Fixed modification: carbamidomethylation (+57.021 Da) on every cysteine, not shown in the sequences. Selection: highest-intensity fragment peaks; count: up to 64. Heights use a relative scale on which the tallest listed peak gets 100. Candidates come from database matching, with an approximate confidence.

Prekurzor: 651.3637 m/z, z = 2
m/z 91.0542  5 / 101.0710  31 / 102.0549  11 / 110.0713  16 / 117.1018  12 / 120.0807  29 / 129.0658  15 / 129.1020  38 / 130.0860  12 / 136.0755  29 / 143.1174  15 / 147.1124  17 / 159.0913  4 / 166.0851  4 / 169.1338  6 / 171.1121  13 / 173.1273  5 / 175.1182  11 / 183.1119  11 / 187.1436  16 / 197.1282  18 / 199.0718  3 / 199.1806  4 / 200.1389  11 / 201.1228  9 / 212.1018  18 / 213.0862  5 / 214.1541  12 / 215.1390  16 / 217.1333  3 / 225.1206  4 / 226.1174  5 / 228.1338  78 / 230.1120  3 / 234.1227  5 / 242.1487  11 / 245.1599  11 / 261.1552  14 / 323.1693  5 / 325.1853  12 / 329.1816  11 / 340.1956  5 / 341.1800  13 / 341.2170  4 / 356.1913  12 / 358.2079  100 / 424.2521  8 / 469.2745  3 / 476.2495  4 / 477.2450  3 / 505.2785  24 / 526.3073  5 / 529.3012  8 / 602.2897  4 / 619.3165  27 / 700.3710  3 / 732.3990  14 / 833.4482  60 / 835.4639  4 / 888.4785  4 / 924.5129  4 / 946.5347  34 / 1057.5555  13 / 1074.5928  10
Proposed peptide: GAVQITLNFPNK
Confidence: 50%
Also possible: GAVQITINFPNK, probability 50%
Peak annotations (top candidate): 101.0710: a2, 120.0807: Imm-F, 129.0658: b2, 129.1020: y1-H2O, 130.0860: y1-NH3, 143.1174: internal-AV-CO, 147.1124: y1, 171.1121: internal-AV, 187.1436: internal-IT-CO, 197.1282: internal-IT-H2O, 200.1389: a3, 212.1018: internal-PN, 214.1541: internal-QI-CO, 215.1390: internal-IT, 228.1338: b3, 242.1487: internal-QI, 261.1552: y2, 329.1816: internal-TLN, 340.1956: y3-H2O, 341.1800: y3-NH3, 341.2170: internal-VQI, 356.1913: b4, 358.2079: y3, 469.2745: b5, 476.2495: internal-TLNF, 505.2785: y4, 602.2897: y5-NH3, 619.3165: y5, 732.3990: y6, 833.4482: y7, 946.5347: y8, 1057.5555: y9-NH3, 1074.5928: y9

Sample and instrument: Biological source: Mytilus edulis. Cleaved with trypsin. The mass spectrometer was Q Exactive.